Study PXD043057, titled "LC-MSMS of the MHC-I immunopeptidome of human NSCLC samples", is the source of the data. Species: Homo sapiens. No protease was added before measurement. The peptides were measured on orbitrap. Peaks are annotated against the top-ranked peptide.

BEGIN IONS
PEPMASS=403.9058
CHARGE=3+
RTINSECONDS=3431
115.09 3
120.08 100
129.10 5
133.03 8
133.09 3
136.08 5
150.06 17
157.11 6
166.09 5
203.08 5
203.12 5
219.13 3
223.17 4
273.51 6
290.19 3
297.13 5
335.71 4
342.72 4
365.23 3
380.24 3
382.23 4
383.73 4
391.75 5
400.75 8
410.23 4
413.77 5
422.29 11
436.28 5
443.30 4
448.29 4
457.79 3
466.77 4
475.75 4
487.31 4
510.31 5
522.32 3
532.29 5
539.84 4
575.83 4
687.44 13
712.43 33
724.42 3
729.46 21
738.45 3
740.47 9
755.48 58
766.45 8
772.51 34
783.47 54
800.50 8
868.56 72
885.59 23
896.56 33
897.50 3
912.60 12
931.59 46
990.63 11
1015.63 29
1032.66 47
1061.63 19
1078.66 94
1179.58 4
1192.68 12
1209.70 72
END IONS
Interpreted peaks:
immonium F: 120.08
y1: 150.06
b2^2: 157.11
y2: 297.13
b5^2: 365.23
b6-18^2: 391.75
b6^2: 400.75
b7-18^2: 448.29
b8-17^2: 522.32
b5-17: 712.43
b5: 729.46
a6: 772.51
b6-17: 783.47
b6: 800.50
b7-17: 896.56
y7: 897.50
prec: 1209.70
Call: RRLFRAIFM
Confidence in the match: high, 99%
Chemical formula: C56H92N18O10S; Matched intensity: 41%; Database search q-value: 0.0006; Protein match: MAD2L1-binding protein (MAD2L1BP, Q15013); Protein positions: 188-196; Taxon: Homo sapiens; Neutral mass: 1208.696 Da; Order not shown by the fragments: L3-R5